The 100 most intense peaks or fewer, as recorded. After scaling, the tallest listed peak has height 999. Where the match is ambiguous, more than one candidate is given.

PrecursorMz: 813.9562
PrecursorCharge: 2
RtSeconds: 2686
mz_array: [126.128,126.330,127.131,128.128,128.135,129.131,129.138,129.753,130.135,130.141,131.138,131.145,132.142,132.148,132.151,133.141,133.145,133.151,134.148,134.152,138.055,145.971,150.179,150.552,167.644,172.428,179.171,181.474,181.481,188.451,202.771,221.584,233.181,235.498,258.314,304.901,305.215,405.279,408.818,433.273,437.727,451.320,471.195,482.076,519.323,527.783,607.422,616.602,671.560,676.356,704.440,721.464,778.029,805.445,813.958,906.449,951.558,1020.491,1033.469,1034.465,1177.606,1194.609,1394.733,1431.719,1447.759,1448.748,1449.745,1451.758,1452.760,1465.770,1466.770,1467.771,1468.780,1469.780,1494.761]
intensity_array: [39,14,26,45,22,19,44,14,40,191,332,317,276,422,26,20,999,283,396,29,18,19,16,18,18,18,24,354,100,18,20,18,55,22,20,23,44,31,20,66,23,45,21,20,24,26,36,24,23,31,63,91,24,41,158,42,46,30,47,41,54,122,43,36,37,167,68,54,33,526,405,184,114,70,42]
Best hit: (tmtpro)-QNETENRK(tmtpro)
Confidence in the match: 98%
Molecular formula: C55[13C]14H117N17[15N]4O23; Precursor mass error: -0.2 ppm; Explained intensity: 59%; Cleavages seen: 5 of 7; Residues whose order the peaks leave open: N2-E3, T4-E5
Peak labels: 451.320 = y1, 607.422 = y2, 721.464 = y3, 951.558 = y5, 433.273 = b1, 676.356 = b3, 906.449 = b5, 1020.491 = b6, 704.440 = y3-NH3, 1177.606 = y7-NH3, 405.279 = a1, 519.323 = a2, 805.445 = precursor-NH3++, 813.958 = precursor++, 305.215 = tag ion, 126.128 = tag reporter, 127.131 = tag reporter, 128.128 = tag reporter, 128.135 = tag reporter, 129.131 = tag reporter, 129.138 = tag reporter, 130.135 = tag reporter, 130.141 = tag reporter, 131.138 = tag reporter, 131.145 = tag reporter, 132.142 = tag reporter, 132.148 = tag reporter, 132.151 = tag reporter, 133.141 = tag reporter, 133.145 = tag reporter, 133.151 = tag reporter, 134.148 = tag reporter, 134.152 = tag reporter

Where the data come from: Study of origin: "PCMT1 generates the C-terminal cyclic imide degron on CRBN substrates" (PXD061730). The study's record names Homo sapiens and Mus musculus. The sample: run type: fraction series; material: hippocampus; tmt channels: wild type and Crbn knockout mice (4 each); fraction: 14. Digestion was done with trypsin. Fragmentation by HCD; spectra measured on Orbitrap Eclipse.